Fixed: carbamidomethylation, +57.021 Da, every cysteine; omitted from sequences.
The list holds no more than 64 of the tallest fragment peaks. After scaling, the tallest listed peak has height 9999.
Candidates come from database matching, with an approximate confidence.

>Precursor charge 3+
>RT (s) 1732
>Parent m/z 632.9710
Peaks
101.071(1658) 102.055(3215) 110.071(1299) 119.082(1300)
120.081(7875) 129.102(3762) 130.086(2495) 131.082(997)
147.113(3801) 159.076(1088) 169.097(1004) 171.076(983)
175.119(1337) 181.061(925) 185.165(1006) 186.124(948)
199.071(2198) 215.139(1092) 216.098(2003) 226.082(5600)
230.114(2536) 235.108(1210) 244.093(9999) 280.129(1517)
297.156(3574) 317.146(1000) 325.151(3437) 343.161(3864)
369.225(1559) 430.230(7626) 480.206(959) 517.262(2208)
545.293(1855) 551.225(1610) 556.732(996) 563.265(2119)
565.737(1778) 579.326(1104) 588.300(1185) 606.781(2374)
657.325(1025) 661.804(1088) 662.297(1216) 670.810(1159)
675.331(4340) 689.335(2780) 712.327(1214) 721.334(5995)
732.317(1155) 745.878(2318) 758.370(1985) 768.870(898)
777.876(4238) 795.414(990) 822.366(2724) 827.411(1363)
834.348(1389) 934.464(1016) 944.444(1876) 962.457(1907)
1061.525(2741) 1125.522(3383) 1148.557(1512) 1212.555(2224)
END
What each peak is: no assignments
Leading candidate: unidentified
Observed mass: 1895.891 Da

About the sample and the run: The sample comes from Mus musculus. Sample conditions: material: blood plasma. The enzyme used for digestion was trypsin. Fragmentation type: HCD.